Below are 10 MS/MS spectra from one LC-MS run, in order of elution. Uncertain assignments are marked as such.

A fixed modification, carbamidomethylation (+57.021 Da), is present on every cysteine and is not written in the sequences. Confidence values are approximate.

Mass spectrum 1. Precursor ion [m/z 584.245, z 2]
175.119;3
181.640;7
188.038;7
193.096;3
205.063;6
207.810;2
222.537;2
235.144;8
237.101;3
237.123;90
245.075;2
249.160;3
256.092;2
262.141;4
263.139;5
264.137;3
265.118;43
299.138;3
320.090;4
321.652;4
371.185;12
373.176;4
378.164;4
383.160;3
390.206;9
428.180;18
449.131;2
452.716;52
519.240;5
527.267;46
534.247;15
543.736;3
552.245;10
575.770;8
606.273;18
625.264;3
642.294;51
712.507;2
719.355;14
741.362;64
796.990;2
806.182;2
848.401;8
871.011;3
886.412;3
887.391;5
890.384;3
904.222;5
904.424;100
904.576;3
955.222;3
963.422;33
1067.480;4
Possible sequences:
1) GM[+15.9949]DELSEQDK	high, 90%
Intensity explained: 15% | Bond coverage: 6 of 9 | Order taken from the database: G1-M2, E7-Q8, D9-K10
Annotation: y(2)+ = 262.141, y(4)+ = 519.240, y(5)+ = 606.273, y(6)+ = 719.355, y(7)+ = 848.401, y(8)+ = 963.422, b(2)+ = 205.063, b(3)+ = 320.090, b(4)+ = 449.131, y(3)-NH3+ = 373.176, b(3)-CH4SO+ = 256.092, precursor-CH4SO++ = 552.245

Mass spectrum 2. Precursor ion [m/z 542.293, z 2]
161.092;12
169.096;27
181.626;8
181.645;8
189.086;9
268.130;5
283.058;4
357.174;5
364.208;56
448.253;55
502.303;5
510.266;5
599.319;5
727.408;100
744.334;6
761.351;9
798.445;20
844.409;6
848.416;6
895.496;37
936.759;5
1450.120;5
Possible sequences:
1) STPAPQNQIK	high, 85%
Intensity explained: 83% | Bond coverage: 4 of 9 | Order taken from the database: S1-T2, P5-Q6, N7-K10
Annotation: y(4)+ = 502.303, y(6)+ = 727.408, y(6)++ = 364.208, y(7)+ = 798.445, y(8)+ = 895.496, y(8)++ = 448.253, b(2)+ = 189.086, b(4)+ = 357.174, b(3)-H2O+ = 268.130, a(2)+ = 161.092, int. PA = 169.096

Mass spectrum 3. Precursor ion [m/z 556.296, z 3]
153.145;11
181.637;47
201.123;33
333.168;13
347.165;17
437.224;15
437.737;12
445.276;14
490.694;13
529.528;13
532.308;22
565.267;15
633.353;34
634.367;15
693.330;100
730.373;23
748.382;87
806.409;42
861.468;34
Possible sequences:
1) DLAHQQILDTSGQIK	very high, 99%
Intensity explained: 75% | Bond coverage: 7 of 14 | Order taken from the database: D1-Q5, G12-K15
Annotation: y(4)+ = 445.276, y(5)+ = 532.308, y(6)+ = 633.353, y(7)+ = 748.382, y(8)+ = 861.468, b(5)+ = 565.267, b(6)+ = 693.330, b(6)++ = 347.165, b(7)+ = 806.409, y(7)-H2O+ = 730.373, a(2)+ = 201.123

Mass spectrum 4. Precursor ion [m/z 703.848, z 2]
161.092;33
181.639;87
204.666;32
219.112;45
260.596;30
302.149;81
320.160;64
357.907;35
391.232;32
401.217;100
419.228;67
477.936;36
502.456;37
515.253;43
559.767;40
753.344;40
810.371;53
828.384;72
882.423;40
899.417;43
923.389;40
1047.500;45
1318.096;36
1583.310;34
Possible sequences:
1) FATVPTGGASSAAAGAA	high, 90%
Intensity explained: 40% | Bond coverage: 5 of 16 | Order taken from the database: F1-A2, P5-A12, A13-G15
Annotation: y(2)+ = 161.092, b(2)+ = 219.112, b(3)+ = 320.160, b(4)+ = 419.228, b(12)+ = 1047.500, b(3)-H2O+ = 302.149, b(4)-H2O+ = 401.217, a(4)+ = 391.232

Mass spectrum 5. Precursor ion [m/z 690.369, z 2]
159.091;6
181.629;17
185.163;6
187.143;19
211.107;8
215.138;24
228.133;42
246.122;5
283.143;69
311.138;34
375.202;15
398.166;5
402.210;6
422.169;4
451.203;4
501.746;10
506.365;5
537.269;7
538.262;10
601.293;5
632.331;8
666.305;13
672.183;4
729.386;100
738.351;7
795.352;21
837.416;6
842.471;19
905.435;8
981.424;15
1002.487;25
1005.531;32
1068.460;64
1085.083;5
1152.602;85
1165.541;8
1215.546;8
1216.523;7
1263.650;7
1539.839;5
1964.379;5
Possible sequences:
1) VQFYIPQEISR	very high, 99%
Intensity explained: 56% | Bond coverage: 5 of 10 | Order taken from the database: V1-Q2, Q7-R11
Annotation: y(5)+ = 632.331, y(6)+ = 729.386, y(7)+ = 842.471, y(8)+ = 1005.531, y(9)+ = 1152.602, b(2)+ = 228.133, b(3)+ = 375.202, b(4)+ = 538.262, b(2)-NH3+ = 211.107, int. FY-CO = 283.143, int. FY = 311.138

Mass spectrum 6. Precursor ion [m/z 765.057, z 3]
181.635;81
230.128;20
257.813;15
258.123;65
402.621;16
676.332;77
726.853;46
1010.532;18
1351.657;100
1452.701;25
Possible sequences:
1) WAIGTGLAATPEDAQDIHASIR	low, 60%
Annotation: y(9)+ = 1010.532, y(12)+ = 1351.657, y(12)++ = 676.332, y(13)+ = 1452.701, y(13)++ = 726.853, b(2)+ = 258.123, a(2)+ = 230.128

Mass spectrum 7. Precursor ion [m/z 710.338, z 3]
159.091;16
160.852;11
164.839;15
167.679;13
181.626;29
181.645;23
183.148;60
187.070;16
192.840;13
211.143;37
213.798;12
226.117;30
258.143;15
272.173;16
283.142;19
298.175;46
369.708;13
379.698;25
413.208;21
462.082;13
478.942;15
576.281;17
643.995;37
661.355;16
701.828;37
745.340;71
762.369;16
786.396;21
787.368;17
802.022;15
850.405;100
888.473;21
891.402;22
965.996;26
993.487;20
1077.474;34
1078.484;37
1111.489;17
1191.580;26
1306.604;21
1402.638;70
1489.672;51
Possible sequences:
1) GSVGEPISPDLWEWYHEK	high, 90%
Intensity explained: 62% | Bond coverage: 8 of 17 | Order taken from the database: G1-E5, P6-I7, P9-L11, H16-K18
Annotation: y(3)+ = 413.208, y(4)+ = 576.281, y(5)+ = 762.369, y(6)+ = 891.402, y(7)+ = 1077.474, y(10)+ = 1402.638, y(10)++ = 701.828, y(11)+ = 1489.672, y(11)++ = 745.340, y(13)++ = 850.405, y(2)-H2O+ = 258.143, b(3)-H2O+ = 226.117, b(4)-H2O+ = 283.142, int. PI-CO = 183.148, int. GE = 187.070, int. PI = 211.143, int. PIS = 298.175, imm(W) = 159.091, y(7)+ isotope = 1078.484

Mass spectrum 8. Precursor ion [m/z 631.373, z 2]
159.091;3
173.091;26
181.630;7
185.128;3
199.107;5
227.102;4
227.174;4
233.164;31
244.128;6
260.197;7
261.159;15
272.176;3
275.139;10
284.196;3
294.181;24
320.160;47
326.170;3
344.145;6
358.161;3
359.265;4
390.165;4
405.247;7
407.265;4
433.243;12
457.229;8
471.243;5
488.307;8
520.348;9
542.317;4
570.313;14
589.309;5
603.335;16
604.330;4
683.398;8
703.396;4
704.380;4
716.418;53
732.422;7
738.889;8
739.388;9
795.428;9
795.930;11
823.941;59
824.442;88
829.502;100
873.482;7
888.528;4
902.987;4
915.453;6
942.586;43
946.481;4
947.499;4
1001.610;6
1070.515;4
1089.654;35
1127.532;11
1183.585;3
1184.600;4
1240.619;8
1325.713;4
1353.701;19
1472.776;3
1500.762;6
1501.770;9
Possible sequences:
1) TAFIILDEVIK	very high, 99%
Intensity explained: 50% | Bond coverage: 8 of 10 | Order taken from the database: T1-A2, I10-K11
Annotation: y(2)+ = 260.197, y(3)+ = 359.265, y(4)+ = 488.307, y(5)+ = 603.335, y(6)+ = 716.418, y(7)+ = 829.502, y(8)+ = 942.586, y(9)+ = 1089.654, b(2)+ = 173.091, b(3)+ = 320.160, b(4)+ = 433.243, a(4)+ = 405.247, int. II = 227.174, int. FI-CO = 233.164, int. FI = 261.159, int. DEV = 344.145, int. LDE = 358.161, int. LDEV = 457.229, int. ILDE = 471.243

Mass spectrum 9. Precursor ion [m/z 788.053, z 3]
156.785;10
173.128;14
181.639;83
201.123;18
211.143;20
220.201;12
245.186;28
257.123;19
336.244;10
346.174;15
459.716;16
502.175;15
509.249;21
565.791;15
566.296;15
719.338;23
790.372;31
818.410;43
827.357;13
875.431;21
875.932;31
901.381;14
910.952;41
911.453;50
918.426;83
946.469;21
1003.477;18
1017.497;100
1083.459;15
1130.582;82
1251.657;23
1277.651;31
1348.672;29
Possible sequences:
1) KFEEQGAQVLFASTDSEYSLL	high, 90%
Intensity explained: 54% | Bond coverage: 8 of 20 | Order taken from the database: K1-G6, S13-S19
Annotation: y(2)+ = 245.186, b(6)+ = 719.338, b(7)+ = 790.372, b(8)+ = 918.426, b(8)++ = 459.716, b(9)+ = 1017.497, b(9)++ = 509.249, b(10)+ = 1130.582, b(10)++ = 565.791, b(11)+ = 1277.651, b(12)+ = 1348.672, int. SL-CO = 173.128, int. SL = 201.123, int. QGA = 257.123, b(10)++ isotope = 566.296

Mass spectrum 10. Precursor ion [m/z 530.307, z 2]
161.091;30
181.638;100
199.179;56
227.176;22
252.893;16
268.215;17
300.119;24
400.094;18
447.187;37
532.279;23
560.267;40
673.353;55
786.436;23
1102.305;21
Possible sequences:
1) LIPSDFILAA	high, 85%
Intensity explained: 51% | Bond coverage: 4 of 9 | Order taken from the database: P3-F6
Annotation: y(2)+ = 161.091, b(2)+ = 227.176, b(6)+ = 673.353, b(7)+ = 786.436, a(2)+ = 199.179, int. PSD = 300.119, int. PSDF = 447.187

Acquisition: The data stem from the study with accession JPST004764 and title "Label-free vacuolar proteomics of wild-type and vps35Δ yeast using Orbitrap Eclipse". The sample analysed here came from Saccharomyces cerevisiae. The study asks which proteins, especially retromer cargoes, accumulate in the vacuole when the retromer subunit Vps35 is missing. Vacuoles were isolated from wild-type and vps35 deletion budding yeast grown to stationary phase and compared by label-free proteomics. Digestion protease: trypsin. These are HCD spectra acquired on Orbitrap Eclipse.